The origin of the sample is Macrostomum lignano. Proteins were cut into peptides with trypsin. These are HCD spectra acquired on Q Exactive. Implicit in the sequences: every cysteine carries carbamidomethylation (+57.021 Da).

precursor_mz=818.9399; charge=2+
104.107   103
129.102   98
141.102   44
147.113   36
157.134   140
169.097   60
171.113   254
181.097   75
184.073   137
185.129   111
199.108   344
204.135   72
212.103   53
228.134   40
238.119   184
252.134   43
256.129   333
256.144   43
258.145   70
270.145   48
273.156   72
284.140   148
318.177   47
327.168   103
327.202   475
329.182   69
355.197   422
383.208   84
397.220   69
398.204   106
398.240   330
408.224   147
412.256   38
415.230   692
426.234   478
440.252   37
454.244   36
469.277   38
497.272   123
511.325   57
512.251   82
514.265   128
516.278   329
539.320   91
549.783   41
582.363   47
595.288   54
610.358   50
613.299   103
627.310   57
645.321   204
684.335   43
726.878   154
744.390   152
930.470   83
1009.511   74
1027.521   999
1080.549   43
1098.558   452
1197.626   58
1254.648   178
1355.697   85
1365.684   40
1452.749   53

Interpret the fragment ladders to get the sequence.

Precursor at m/z 818.9399 and 2+, hence neutral mass 1635.865 Da.

y-ion series, C-terminus onward, starting at 19.018 (water plus a proton):
y1 147.113: +128.095 = K
y2 204.135: +57.022 = G
y3 318.177: +114.042 = N
y4 415.230: +97.053 = P
y5 516.278: +101.048 = T
y6 645.321: +129.043 = E
y7 744.390: +99.069 = V
y8 930.470: +186.080 = W
y9 1027.521: +97.051 = P
y10 1098.558: +71.037 = A
y11 1197.626: +99.068 = V
y12 1254.648: +57.022 = G
y13 1355.697: +101.049 = T
y14 1452.749: +97.052 = P
Delta (MH+ - last y): 184.12 = a mass that would fit A + L/I

The b series goes from the N-terminus, and its starting value is a proton (1.007):
b2 185.129: +184.122 = a mass that would fit A + L/I
b 440.252: +255.123 = a gap that this step does not resolve
b 539.320: +99.068 = V
b 610.358: +71.038 = A

Sequence with mass gaps: (184.122 Da)PTGVAPWVETPNGK.

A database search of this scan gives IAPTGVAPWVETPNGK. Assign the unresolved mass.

IA accounts for the 184.122 gap (calc. 184.121).
Whole peptide: calculated 1635.862 Da, measured 1635.865.

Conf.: 99%
Marked peaks:
  129.102 y1-H2O
  141.102 internal AP-CO
  147.113 y1
  157.134 a2
  169.097 internal AP
  171.113 internal VA
  181.097 internal PT-H2O
  185.129 b2
  199.108 internal PT
  204.135 y2
  212.103 internal PN
  228.134 internal GVA
  238.119 internal PTG-H2O
  252.134 internal APT-H2O
  256.129 internal PTG
  256.144 internal PW-CO
  258.145 internal TGV
  270.145 internal APT
  284.140 internal PW
  318.177 y3
  327.168 internal APTG
  329.182 internal TGVA
  355.197 internal PTGV
  383.208 internal PWV
  397.220 y4-H2O
  398.204 y4-NH3
  412.256 a5
  415.230 y4
  426.234 internal PTGVA
  440.252 b5
  454.244 internal VAPW
  511.325 a6
  512.251 internal PWVE
  514.265 y9^2+
  516.278 y5
  539.320 b6
  549.783 y10^2+
  582.363 a7
  610.358 b7
  613.299 internal PWVET
  627.310 y6-H2O
  645.321 y6
  726.878 y14^2+
  744.390 y7
  930.470 y8
  1009.511 y9-H2O
  1027.521 y9
  1080.549 y10-H2O
  1098.558 y10
  1197.626 y11
  1254.648 y12
  1355.697 y13
  1452.749 y14